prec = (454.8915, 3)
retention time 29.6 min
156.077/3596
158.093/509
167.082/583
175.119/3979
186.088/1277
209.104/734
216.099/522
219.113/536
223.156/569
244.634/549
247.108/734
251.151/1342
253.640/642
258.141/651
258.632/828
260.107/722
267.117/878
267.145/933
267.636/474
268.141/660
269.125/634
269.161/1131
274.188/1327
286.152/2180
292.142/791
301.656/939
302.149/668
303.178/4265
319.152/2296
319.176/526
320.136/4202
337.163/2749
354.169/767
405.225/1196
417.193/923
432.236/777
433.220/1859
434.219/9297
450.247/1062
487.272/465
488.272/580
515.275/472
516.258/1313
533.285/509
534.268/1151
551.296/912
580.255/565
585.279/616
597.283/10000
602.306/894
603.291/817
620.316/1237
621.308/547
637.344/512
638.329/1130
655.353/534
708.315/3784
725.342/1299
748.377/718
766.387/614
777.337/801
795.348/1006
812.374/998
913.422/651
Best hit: QAHLTSQYMQR
Chance of being right: 99%
Molecular formula: C57H91N19O18S
Calculated monoisotopic mass: 1361.6510 Da
Mass error: +1.2 ppm
Intensity explained: 71%
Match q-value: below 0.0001
Protein match: Polyadenylate-binding protein 1A (pabpc1a, F1QB54)
Protein positions: 375-385
Observed mass: 1361.653 Da
Explained peaks:
158.093 y1-NH3+
175.119 y1+
209.104 AH internal
216.099 SQ internal
223.156 HL-CO internal
251.151 HL internal
260.107 MQ internal
267.145 b5-H2O++
267.636 b5-NH3++
286.152 y2-NH3+
303.178 y2+
319.152 b3-H2O+
320.136 b3-NH3+
337.163 b3+
417.193 y3-NH3+
432.236 b4-H2O+
433.220 b4-NH3+
434.219 y3+
450.247 b4+
533.285 b5-H2O+
534.268 b5-NH3+
551.296 b5+
580.255 y4-NH3+
597.283 y4+
620.316 b6-H2O+
638.329 b6+
708.315 y5-NH3+
725.342 y5+
748.377 b7-H2O+
766.387 b7+
795.348 y6-NH3+
812.374 y6+
913.422 y7+

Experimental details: Sampled organism(s): Danio rerio. Peptides were produced with trypsin as the protease. These are HCD spectra.